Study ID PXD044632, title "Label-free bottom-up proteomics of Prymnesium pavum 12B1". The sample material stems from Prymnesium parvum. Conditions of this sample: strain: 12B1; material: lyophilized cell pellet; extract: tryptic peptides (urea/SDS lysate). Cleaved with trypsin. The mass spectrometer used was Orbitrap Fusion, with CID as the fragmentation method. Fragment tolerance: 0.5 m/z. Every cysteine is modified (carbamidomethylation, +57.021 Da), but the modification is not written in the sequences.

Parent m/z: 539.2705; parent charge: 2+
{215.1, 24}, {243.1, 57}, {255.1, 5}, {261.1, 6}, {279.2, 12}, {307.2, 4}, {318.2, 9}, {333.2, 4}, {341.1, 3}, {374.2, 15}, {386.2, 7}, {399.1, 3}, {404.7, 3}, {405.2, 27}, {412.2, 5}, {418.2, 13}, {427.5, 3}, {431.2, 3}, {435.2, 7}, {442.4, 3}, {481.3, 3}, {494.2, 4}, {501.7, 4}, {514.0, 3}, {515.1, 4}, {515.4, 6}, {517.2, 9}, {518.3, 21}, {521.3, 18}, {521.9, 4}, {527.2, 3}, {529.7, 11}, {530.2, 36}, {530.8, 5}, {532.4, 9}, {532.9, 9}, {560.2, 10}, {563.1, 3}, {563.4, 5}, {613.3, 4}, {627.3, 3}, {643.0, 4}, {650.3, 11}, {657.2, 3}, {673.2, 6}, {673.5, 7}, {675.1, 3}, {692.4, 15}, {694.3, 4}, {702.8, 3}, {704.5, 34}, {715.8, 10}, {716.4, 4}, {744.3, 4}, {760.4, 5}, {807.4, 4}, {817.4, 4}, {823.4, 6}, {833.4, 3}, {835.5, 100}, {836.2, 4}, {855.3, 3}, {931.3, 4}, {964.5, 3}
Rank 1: LEMWLSGGGK - 0.99
Precursor mass error: -5.6 ppm | Share of listed intensity explained: 59% | Bond coverage: 7 of 9 | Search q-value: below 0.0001 | Source protein: glucan endo-1,3-beta-D-glucosidase (AB1Y20_000769, A0AB34K8Y8) | Protein positions: 660-669 | Protein's organism: Prymnesium parvum | Stretches of unproven order: G8-K10
Annotated peaks:
ion	m/z
y3+	261.1
y4+	318.2
y5+	405.2
y6+	518.3
y7+	704.5
y8+	835.5
y8++	418.2
y9+	964.5
b2+	243.1
b3+	374.2
b4+	560.2
b6+	760.4
a2+	215.1
a4+	532.4
p-H2O++	530.2